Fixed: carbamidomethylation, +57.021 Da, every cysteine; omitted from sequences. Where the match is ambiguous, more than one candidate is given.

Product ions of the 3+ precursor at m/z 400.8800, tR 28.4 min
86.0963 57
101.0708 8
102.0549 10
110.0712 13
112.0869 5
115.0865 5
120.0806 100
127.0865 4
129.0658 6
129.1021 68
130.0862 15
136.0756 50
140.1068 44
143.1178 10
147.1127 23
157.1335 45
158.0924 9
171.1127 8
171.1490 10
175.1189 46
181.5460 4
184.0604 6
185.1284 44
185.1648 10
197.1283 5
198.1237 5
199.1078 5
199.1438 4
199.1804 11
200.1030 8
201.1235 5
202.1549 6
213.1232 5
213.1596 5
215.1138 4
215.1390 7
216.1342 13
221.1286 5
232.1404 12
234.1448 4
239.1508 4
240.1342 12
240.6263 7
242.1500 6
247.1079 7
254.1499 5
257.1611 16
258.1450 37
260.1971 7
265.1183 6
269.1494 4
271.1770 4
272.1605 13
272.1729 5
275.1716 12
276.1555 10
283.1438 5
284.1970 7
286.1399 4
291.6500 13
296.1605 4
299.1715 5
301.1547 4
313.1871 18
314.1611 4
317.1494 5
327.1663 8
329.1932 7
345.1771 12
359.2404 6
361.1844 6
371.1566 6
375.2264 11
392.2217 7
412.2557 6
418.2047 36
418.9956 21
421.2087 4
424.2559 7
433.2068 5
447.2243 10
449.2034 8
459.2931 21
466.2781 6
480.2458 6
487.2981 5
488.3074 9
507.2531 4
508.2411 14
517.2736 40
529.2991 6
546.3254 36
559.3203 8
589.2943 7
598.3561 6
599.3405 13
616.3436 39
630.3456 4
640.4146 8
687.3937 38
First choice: SKEYFSK[Propionyl]QK
Certainty: 0.90
Other candidates: none
Molecular formula: C55H85N13O17; Intensity explained: 35%; Bonds covered: 7 of 8; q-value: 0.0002; Protein's organism: Homo sapiens; Neutral mass: 1199.618 Da; Residues whose order the peaks leave open: S1-K2
Matched peaks: imm F 120.0806; y1-18 129.1021; imm Y 136.0756; y2-17 258.1450; y4 546.3254; y1 147.1127; y3 459.2931; y2-18 257.1611; y1-17 130.0862; b4 508.2411; b2 216.1342; y2 275.1716; b3 345.1771; imm E 102.0549; imm Q 101.0708; b3-18 327.1663; y4-17 529.2991; a4 480.2458; b2-17 199.1078; b2-18 198.1237; internal KEY 421.2087

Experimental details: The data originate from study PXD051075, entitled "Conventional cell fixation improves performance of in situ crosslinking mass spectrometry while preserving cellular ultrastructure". The study's record names Escherichia coli and Homo sapiens. Sample details: strain: A549; material: cells; treatment: no fixation; dose: 1 mM labeling reagent; time: 30 min labeling; medium: Ham's F-12K with 10% FBS. Protein cleavage by trypsin. Fragmentation by HCD; spectra measured on Orbitrap Eclipse.